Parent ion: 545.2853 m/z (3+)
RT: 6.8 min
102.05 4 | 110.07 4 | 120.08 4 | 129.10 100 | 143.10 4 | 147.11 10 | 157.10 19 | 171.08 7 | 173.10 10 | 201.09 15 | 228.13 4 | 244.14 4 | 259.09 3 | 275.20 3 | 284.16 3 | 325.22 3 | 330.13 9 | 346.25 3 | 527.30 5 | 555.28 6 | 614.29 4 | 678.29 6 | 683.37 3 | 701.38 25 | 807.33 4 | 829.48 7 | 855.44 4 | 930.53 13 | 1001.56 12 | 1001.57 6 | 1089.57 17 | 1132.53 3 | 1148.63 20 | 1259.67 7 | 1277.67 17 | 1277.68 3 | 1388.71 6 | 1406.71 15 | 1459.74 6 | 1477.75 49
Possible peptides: {"GVAEEFATKPEEAKK": "secure, 99%"}
Monoisotopic mass: 1632.8359 Da
Error: -1.1 ppm
Share of listed intensity explained: 75%
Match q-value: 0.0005
Neutral mass: 1632.834 Da
What each peak is:
- 346.25: y3 +AKK
- 701.38: y6 +PEE
- 829.48: y7 +K
- 930.53: y8 +T
- 1001.56: y9 +A
- 1148.63: y10 +F
- 1277.67: y11 +E
- 1406.71: y12 +E
- 1477.75: y13 +A
- 157.10: b2 +GV
- 228.13: b3 +A
- 683.37: y6-H2O
- 1259.67: y11-H2O
- 1388.71: y12-H2O
- 1459.74: y13-H2O
- 129.10: a2
- 259.09: internal EE
- 330.13: internal AEE
- 555.28: internal PEEAK
- 102.05: imm E
- 120.08: imm F

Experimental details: Protease for the digest: trypsin.